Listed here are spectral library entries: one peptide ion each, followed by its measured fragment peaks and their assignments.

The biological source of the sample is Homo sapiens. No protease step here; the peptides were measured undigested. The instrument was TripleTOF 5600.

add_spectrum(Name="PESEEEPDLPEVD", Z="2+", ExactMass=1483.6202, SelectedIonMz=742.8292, m_z=[185.10, 199.11, 227.10, 264.13, 274.08, 280.16, 314.15, 326.17, 328.13, 435.20, 443.18, 447.18, 455.24, 459.21, 467.17, 530.27, 572.22, 605.29, 683.24, 701.26, 762.34, 784.37, 895.35, 907.37, 910.84, 913.34, 917.35, 926.50, 934.50, 938.43, 940.46, 951.41, 961.23, 971.54, 980.42, 984.38, 998.44, 1010.48, 1011.29, 1018.66, 1026.45, 1050.02, 1056.54, 1060.21, 1075.36, 1085.46, 1092.56, 1100.46, 1112.43, 1115.60, 1129.51, 1160.87, 1164.58, 1169.50, 1177.51, 1181.53, 1202.50, 1226.06, 1252.54, 1253.61, 1269.61, 1378.49, 1447.61, 1497.75], rel_int=[17, 39, 31, 16, 16, 16, 16, 33, 25, 18, 18, 11, 18, 62, 11, 12, 28, 13, 30, 30, 21, 52, 33, 16, 11, 66, 11, 11, 11, 11, 11, 11, 11, 11, 11, 11, 35, 11, 11, 11, 57, 12, 12, 12, 12, 12, 12, 12, 12, 12, 12, 12, 12, 12, 12, 12, 12, 12, 100, 12, 13, 13, 13, 14], assignment=["", "a2", "b2", "", "", "", "", "int(PDL)", "", "", "b4", "", "", "y4", "", "", "b5", "", "b6-H2O", "b6", "", "y7", "b8-H2O", "", "", "b8", "", "", "", "", "", "", "", "", "", "", "a9", "", "", "", "b9", "", "", "", "", "", "", "", "", "", "", "", "", "", "", "", "", "", "b11", "", "", "", "", ""])
How sure: 0.90

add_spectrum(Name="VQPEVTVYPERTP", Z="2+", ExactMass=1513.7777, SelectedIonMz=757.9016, m_z=[199.11, 227.10, 228.13, 233.20, 273.12, 298.19, 326.17, 366.17, 373.22, 383.20, 409.21, 421.21, 427.22, 453.20, 455.25, 508.27, 564.31, 599.32, 635.33, 644.33, 655.31, 689.34, 735.42, 762.39, 817.43, 861.46, 907.46, 918.51, 933.44, 962.51, 977.49, 1051.53, 1061.57, 1082.53, 1172.60, 1189.59, 1190.62, 1195.52, 1238.60, 1267.59, 1287.67, 1298.61, 1398.69, 1513.86], rel_int=[4, 6, 4, 1, 1, 1, 5, 1, 2, 1, 3, 5, 1, 2, 2, 5, 1, 22, 2, 21, 2, 2, 2, 38, 2, 14, 1, 2, 2, 31, 2, 1, 20, 2, 2, 1, 8, 2, 3, 2, 100, 1, 3, 3], assignment=["y2-H2O", "int(PE)", "b2", "", "", "", "int(PEV)", "", "y3", "", "", "", "", "", "", "", "", "y5", "y11-H2O 2+", "y11 2+", "", "", "b7-H2O", "y6", "", "y7", "", "", "", "y8", "", "", "y9", "", "y10-H2O", "", "y10", "", "", "", "y11", "", "y12-NH3", ""])
How sure: 0.99

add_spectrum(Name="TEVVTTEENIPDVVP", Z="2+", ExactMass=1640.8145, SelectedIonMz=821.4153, m_z=[159.09, 195.08, 213.09, 231.10, 312.15, 330.17, 342.12, 369.18, 376.16, 389.14, 397.18, 405.21, 411.23, 413.15, 438.21, 443.18, 492.27, 503.23, 512.27, 526.28, 530.28, 557.24, 560.24, 568.28, 570.25, 587.28, 589.32, 595.32, 613.33, 635.26, 643.26, 688.29, 709.28, 724.34, 740.37, 763.36, 765.44, 767.38, 787.38, 799.34, 801.36, 835.30, 839.41, 853.39, 871.41, 886.41, 889.41, 904.39, 957.49, 971.46, 981.70, 982.44, 985.46, 1003.45, 1017.48, 1070.49, 1098.53, 1116.54, 1197.59, 1241.65, 1328.60, 1427.64, 1480.56, 2232.96], rel_int=[10, 11, 47, 43, 28, 28, 8, 13, 11, 9, 11, 14, 25, 11, 9, 18, 10, 9, 15, 11, 19, 10, 11, 10, 15, 15, 11, 15, 20, 10, 12, 12, 12, 12, 11, 8, 12, 12, 8, 8, 8, 12, 8, 13, 8, 8, 21, 13, 9, 9, 9, 9, 25, 48, 9, 9, 36, 100, 9, 14, 14, 15, 9, 18], assignment=["", "", "b2-H2O", "b2", "b3-H2O", "b3", "", "", "", "", "", "", "b4-H2O", "", "", "", "", "", "b5-H2O", "y5", "b5", "", "", "", "", "", "", "", "b6-H2O", "", "", "", "", "", "", "", "", "", "", "", "", "", "", "", "b8-H2O", "", "b8", "", "", "", "", "", "b9-H2O", "b9", "", "", "b10-H2O", "b10", "", "", "b12", "", "", ""])
How sure: 0.99